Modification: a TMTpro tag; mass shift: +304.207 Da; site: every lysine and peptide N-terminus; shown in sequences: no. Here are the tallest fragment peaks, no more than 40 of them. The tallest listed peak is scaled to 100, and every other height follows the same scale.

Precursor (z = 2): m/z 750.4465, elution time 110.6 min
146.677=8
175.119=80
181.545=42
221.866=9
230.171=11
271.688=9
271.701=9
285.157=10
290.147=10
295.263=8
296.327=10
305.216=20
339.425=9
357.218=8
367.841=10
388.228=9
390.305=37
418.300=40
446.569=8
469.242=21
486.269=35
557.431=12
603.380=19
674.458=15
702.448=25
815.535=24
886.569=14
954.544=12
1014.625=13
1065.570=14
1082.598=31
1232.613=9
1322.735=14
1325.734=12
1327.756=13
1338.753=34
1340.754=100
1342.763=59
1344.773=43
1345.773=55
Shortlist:
#1 IQGVIAQPVDR (99%)
Modified residues: only the fixed ones | Chemical formula: C60[13C]7H115N17[15N]2O19 | Theoretical neutral mass: 1498.8792 Da | Mass error: -0.5 ppm | Backbone bonds with an ion: 9 of 10
Peak labels: {"175.119": "y1", "285.157": "QGV internal", "290.147": "y2", "305.216": "tag ion", "390.305": "a1", "418.300": "b1", "469.242": "y4-17", "486.269": "y4", "603.380": "b3", "674.458": "a4", "702.448": "b4", "815.535": "b5", "886.569": "b6", "954.544": "y9", "1014.625": "b7", "1065.570": "y10-17", "1082.598": "y10"}

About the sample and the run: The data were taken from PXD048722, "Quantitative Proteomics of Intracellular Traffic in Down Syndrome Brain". The specimen is from Mus musculus. Experimental condition: strain: Ts65Dn x B6C3F1 offspring; material: cerebral cortex synaptic fraction; extract: Triton-insoluble synaptic fraction. The digesting enzyme was trypsin. Data were collected on Orbitrap Fusion.